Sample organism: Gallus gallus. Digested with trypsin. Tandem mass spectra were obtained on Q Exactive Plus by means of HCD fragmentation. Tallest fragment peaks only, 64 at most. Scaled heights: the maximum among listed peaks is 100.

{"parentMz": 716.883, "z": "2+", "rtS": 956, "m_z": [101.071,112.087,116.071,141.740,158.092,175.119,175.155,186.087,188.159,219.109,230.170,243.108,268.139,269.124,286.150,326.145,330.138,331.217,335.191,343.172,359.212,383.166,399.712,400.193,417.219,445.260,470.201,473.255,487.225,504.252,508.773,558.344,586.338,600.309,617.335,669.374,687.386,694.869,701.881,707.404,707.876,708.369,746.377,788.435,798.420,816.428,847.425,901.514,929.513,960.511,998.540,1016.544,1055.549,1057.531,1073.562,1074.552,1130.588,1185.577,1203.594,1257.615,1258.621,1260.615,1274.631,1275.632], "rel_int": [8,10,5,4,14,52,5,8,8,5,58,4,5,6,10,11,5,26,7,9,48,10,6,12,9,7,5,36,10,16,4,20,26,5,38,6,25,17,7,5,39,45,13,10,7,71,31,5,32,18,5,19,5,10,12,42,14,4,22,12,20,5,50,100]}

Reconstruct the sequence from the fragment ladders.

For precursor m/z 716.883 and charge 2+: neutral mass 1431.751 Da.

We read the y series from the C-terminus, starting from water plus a proton (19.018):
y1 175.119: +156.101 = R
y ion 417.219: +242.100 = a mass that would fit N + Q
y ion 504.252: +87.033 = S
y ion 617.335: +113.083 = L/I
y ion 746.377: +129.042 = E
y ion 847.425: +101.048 = T
y ion 960.511: +113.086 = L/I
y ion 1074.552: +114.041 = N
Gap from the last y ion to MH+: 358.21 = E with the terminal +229.16

The b ladder begins at 1.007 (a proton) and is read from the N-terminus:
b1 359.212: +358.205 = E with the terminal +229.16
b2 473.255: +114.043 = N
b3 586.338: +113.083 = L/I
b4 687.386: +101.048 = T
b5 816.428: +129.042 = E
b6 929.513: +113.085 = L/I
b7 1016.544: +87.031 = S
b8 1073.562: +57.018 = G
b9 1130.588: +57.026 = G
End of the b ladder to MH+ - H2O: 284.16 = a mass that would fit Q + R

Joining the ladders at b 1130.588 and y 175.119: 128.06 = Q

The matching peptide is [TMT6plex]-ENLTELSGGQR; 1431.752 Da is its calculated mass. The ladders do not distinguish L from I.

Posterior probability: 0.99
Fragment ions:
  101.07 immonium Q
  112.09 immonium R-NH3
  158.09 y1-NH3
  175.12 y1
  186.09 internal GQ
  230.17 cleaved tag
  243.11 internal GGQ
  286.15 y2-NH3
  330.14 internal SGGQ
  331.22 a1
  343.17 y3-NH3
  359.21 b1
  400.19 y4-NH3
  417.22 y4
  445.26 a2
  473.26 b2
  487.23 y5-NH3
  504.25 y5
  558.34 a3
  586.34 b3
  600.31 y6-NH3
  617.34 y6
  669.37 b4-H2O
  687.39 b4
  707.88 precursor-H2O^2
  708.37 precursor-NH3^2
  746.38 y7
  788.44 a5
  798.42 b5-H2O
  816.43 b5
  847.43 y8
  901.51 a6
  929.51 b6
  960.51 y9
  998.54 b7-H2O
  1016.54 b7
  1055.55 b8-H2O
  1057.53 y10-NH3
  1073.56 b8
  1074.55 y10
  1130.59 b9